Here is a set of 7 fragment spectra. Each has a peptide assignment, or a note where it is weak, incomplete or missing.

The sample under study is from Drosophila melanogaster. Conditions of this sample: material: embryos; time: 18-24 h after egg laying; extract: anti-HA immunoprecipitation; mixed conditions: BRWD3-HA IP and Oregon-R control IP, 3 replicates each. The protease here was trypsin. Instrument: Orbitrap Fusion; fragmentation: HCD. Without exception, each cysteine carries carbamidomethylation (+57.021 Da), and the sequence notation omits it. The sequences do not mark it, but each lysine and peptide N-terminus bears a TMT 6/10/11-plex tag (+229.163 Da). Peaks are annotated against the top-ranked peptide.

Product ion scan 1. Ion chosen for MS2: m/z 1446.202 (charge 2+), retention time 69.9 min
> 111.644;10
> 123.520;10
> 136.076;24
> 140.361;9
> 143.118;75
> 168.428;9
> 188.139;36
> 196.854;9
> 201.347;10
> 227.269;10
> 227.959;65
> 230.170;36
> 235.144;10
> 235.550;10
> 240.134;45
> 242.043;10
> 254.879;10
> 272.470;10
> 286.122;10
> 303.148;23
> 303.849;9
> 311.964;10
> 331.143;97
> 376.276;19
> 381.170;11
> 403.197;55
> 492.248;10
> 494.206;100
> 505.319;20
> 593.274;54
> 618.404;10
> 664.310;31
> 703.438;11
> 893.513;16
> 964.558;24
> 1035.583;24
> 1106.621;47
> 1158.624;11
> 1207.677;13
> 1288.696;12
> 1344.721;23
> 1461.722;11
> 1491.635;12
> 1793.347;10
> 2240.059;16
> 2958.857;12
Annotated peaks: -
Best match: none found

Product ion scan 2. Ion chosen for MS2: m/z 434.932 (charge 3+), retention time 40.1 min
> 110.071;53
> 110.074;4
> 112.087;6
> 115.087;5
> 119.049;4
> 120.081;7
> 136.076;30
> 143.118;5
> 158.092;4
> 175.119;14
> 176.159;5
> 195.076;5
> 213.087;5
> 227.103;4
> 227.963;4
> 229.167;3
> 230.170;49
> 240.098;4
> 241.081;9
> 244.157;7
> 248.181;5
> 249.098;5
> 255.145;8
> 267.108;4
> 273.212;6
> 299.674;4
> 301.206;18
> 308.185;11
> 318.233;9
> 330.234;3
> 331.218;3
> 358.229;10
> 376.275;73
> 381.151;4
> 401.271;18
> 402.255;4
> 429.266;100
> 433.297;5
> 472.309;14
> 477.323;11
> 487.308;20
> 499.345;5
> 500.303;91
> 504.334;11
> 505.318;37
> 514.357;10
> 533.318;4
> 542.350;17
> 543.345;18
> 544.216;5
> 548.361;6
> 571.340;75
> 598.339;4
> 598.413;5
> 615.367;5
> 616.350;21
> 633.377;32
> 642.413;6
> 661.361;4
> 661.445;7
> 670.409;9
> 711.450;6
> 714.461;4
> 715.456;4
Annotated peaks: {"tag ion": 230.170, "y2-H2O++": 244.157, "y3-H2O++": 308.185, "a2": 330.234, "b2": 358.229, "y1": 376.275, "a3": 401.271, "b3": 429.266, "a4": 472.309, "y2-H2O": 487.308, "b4": 500.303, "y2": 505.318, "a5": 543.345, "b5": 571.340, "y3-H2O": 615.367, "y3-NH3": 616.350, "y3": 633.377, "a6": 642.413, "b6": 670.409}
Best match: GAAAAVQEK 95%
Modifications: only the fixed ones; Species: Drosophila melanogaster

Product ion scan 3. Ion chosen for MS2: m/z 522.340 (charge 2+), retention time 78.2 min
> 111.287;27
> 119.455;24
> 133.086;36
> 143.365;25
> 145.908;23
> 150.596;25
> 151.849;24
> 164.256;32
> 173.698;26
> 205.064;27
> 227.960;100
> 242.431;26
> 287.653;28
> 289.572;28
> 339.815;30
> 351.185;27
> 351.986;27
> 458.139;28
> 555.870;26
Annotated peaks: -
Best match: no peptide assigned

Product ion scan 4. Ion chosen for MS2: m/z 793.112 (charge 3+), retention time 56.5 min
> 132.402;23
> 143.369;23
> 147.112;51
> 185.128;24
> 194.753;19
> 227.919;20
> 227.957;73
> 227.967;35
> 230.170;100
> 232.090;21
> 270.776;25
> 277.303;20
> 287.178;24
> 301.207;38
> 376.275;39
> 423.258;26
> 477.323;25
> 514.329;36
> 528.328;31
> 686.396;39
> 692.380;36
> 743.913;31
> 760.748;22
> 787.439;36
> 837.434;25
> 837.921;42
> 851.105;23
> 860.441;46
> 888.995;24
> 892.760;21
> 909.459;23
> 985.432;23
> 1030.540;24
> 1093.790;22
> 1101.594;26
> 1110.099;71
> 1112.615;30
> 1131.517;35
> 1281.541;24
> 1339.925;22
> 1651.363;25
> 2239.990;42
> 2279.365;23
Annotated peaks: {"tag ion": 230.170, "b1": 301.207, "y1": 376.275, "y2": 477.323, "parent-NH3+++": 787.439, "b12++": 837.921, "y12++": 888.995, "y15-NH3++": 1030.540, "b9": 1131.517}
Best match: AQATGNDEDAKDLITK 80%

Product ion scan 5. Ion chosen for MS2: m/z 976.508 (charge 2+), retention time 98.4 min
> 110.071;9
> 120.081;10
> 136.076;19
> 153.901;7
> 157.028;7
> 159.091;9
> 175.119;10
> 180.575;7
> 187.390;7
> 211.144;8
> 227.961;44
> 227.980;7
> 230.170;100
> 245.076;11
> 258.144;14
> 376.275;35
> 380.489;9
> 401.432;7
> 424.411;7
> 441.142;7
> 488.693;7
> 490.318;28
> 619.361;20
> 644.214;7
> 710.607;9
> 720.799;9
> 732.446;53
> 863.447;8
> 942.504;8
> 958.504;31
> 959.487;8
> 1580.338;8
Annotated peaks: -
Best match: unidentified

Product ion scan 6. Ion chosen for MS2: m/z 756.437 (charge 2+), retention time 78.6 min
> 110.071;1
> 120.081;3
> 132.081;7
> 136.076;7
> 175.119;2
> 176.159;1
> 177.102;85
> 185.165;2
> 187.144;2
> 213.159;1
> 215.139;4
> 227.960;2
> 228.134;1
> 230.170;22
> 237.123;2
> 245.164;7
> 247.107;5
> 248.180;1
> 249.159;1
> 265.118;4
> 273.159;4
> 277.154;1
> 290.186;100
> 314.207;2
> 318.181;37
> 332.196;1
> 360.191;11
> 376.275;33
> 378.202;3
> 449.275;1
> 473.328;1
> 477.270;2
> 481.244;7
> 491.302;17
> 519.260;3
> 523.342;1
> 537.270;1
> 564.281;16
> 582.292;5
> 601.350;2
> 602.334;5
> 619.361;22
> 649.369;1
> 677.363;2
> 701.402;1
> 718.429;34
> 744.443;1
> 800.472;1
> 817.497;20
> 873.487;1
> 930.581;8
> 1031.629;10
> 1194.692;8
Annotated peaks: -
Best match: none found

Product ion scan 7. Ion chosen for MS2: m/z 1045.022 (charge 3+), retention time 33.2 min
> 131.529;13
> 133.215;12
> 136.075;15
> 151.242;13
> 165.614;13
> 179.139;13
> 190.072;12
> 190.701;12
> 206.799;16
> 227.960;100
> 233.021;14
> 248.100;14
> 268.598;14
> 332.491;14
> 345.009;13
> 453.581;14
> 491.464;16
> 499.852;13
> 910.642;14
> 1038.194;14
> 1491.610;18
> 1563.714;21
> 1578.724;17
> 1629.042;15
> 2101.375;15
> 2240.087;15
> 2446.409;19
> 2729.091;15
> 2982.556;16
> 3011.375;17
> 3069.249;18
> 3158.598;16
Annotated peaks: -
Best match: no reliable match